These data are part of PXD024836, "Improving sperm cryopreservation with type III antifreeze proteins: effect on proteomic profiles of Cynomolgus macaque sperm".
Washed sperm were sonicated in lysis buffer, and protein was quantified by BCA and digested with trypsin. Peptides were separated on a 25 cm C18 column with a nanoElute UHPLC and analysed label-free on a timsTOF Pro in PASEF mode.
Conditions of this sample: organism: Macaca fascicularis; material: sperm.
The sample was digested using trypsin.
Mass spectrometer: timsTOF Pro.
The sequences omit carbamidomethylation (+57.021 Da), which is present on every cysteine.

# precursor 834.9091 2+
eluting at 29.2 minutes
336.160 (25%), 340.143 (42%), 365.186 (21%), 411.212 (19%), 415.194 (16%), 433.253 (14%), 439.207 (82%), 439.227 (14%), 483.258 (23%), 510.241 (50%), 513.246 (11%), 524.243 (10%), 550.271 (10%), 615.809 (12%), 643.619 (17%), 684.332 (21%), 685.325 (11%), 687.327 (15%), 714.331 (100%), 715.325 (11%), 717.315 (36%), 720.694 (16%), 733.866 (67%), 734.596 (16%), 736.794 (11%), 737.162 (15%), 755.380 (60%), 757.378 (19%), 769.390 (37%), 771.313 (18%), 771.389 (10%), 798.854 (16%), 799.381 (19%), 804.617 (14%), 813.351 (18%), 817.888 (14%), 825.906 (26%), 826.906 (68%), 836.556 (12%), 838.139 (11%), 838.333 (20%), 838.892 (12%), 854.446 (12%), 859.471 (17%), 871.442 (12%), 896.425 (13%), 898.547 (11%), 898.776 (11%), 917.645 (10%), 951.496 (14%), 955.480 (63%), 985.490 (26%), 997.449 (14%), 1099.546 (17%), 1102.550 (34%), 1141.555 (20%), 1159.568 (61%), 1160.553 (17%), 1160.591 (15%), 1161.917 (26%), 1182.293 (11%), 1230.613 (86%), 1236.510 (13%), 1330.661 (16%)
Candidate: MAHVAGFTVAHDVSAR (prob. 99%)
PTMs: none
Elemental formula: C72H113N23O21S
Monoisotopic mass: 1667.8202 Da
Precursor error: -9.9 ppm
Intensity explained: 53%
Cleavages seen: 10 of 15
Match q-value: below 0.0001
Termini: one end was not made by the enzyme
Residues whose order the peaks leave open: H11-R16
What each peak is:
340.143,b3
411.212,a4
439.207,b4
510.241,b5
615.809,y12^2+
684.332,y6
714.331,b7
733.866,y14^2+
755.380,y7
769.390,y15^2+
825.906,p-H2O^2+
854.446,y8
896.425,b9-H2O
955.480,y9
985.490,b10
1102.550,y10
1141.555,y11-H2O
1159.568,y11
1230.613,y12